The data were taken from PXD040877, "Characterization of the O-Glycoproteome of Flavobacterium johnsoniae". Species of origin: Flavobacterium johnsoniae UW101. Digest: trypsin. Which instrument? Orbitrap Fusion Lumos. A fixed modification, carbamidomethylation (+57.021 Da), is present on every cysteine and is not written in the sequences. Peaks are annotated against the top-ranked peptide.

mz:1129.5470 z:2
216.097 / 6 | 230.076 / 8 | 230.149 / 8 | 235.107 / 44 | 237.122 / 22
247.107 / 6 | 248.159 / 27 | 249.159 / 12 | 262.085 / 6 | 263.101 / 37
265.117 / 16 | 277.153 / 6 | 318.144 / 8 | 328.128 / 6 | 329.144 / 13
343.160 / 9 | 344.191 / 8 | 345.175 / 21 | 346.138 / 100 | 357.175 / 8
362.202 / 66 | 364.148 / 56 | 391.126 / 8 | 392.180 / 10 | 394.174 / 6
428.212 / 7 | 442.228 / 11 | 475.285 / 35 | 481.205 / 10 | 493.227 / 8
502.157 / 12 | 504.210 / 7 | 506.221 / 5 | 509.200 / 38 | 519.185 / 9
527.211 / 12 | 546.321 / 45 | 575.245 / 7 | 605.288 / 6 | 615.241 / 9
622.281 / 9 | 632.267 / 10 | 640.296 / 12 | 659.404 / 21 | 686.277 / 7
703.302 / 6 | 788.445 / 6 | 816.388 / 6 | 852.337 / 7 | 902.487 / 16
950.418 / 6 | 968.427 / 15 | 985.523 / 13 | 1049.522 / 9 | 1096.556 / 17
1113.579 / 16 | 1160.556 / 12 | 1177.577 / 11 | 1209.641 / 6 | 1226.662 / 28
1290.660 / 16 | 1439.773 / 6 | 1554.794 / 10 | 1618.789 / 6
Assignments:
ion	m/z
y2 +TK	248.16
y3 +N	362.20
y4 +I	475.29
y5 +A	546.32
y6 +L	659.40
y7 +E	788.45
y8 +N	902.49
y9 +M[Oxidation]	1049.52
y10 +Q	1177.58
y11 +I	1290.66
y14 +DNV	1618.79
b2 +DF	263.10
b3 +T	364.15
b4 +Y	527.21
b5 +I	640.30
b8 +DNV	968.43
y2-H2O	230.15
y3-H2O	344.19
y3-NH3	345.18
y9-CH4SO	985.52
y10-CH4SO	1113.58
y10-NH3	1160.56
y11-CH4SO	1226.66
y13-CH4SO	1439.77
y14-CH4SO	1554.79
b3-H2O	346.14
b4-H2O	509.20
b5-H2O	622.28
b7-NH3	852.34
b8-H2O	950.42
a2	235.11
int NT	216.10
int DN	230.08
int TY-CO	237.12
int TY-H2O	247.11
int YI-CO	249.16
int M[Oxidation]N	262.09
int TY	265.12
int YI	277.15
int DNV	329.14
int IDN	343.16
int NEL	357.18
int M[Oxidation]NE	391.13
int YID	392.18
int NELA	428.21
int IDNV	442.23
int TYID	493.23
int M[Oxidation]NEL	504.21
int YIDN	506.22
int QM[Oxidation]NE	519.19
Likeliest peptide: DFTYIDNVIQM[Oxidation]NELAINTK
Est. probability: 99%
PTMs: oxidation on M11 | Error: -6.3 ppm | Bonds covered: 14 of 18 | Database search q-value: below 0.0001 | Organism: Flavobacterium johnsoniae | Neutral mass: 2257.079 Da